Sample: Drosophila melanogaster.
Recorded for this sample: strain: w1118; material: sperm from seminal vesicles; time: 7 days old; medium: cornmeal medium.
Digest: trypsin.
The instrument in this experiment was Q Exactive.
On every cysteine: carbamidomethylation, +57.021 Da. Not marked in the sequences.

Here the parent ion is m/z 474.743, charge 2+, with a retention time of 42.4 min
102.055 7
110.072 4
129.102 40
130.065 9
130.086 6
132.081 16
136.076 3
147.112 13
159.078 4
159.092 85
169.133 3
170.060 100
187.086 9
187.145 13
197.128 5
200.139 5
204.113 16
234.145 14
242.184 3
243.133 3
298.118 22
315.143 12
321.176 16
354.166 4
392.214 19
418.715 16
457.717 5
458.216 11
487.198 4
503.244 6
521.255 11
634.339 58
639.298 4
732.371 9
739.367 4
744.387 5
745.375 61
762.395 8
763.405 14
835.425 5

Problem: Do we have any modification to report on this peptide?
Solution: No, there is none to report.

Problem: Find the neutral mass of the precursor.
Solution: In daltons, 947.471, from (m/z − 1.00728) × 2.

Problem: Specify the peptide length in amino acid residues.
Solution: Residues: 8.

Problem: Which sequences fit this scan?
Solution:
#1 WQIEASSK | confident, 99%

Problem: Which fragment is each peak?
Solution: Imm-E = 102.06, y(1)-H2O = 129.10, y(1)-NH3 = 130.09, y(1) = 147.11, Imm-W = 159.09, y(2) = 234.15, int IE = 243.13, b(2)-NH3 = 298.12, b(2) = 315.14, y(3) = 321.18, y(4) = 392.21, y(5)-H2O = 503.24, y(5) = 521.26, y(6) = 634.34, y(7)-H2O = 744.39, y(7)-NH3 = 745.38, y(7) = 762.40

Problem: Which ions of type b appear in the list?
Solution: b2.

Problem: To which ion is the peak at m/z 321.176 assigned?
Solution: Ion: y(3). m/z: 321.176. Corresponds to the last 3 residues (SSK), charge 1+.